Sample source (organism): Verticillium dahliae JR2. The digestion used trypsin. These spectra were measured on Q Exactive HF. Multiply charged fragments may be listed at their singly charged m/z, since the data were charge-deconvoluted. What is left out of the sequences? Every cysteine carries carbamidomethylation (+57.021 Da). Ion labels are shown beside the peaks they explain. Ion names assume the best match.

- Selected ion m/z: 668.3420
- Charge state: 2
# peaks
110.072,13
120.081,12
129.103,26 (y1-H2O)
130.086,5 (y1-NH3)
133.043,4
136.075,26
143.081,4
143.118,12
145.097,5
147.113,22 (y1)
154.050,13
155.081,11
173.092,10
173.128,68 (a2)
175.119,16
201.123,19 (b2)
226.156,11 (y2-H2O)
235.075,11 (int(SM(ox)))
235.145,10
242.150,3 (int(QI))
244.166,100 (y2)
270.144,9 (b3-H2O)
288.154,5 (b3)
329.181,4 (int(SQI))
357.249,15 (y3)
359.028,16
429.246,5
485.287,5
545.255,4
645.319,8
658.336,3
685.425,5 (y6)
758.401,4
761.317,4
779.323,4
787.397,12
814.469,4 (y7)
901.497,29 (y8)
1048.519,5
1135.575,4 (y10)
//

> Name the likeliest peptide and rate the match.
#1 SLSM(ox)SESQIIPK - confident, 99%

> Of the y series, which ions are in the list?
y1, y2, y3, y6, y7, y8 and y10.

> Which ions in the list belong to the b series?
b2 and b3.

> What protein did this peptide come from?
Fatty acid synthase subunit alpha (BJF96_g3445, A0AA45ANV7), residues 574 to 585 (not unique: other genes encoding it, 1).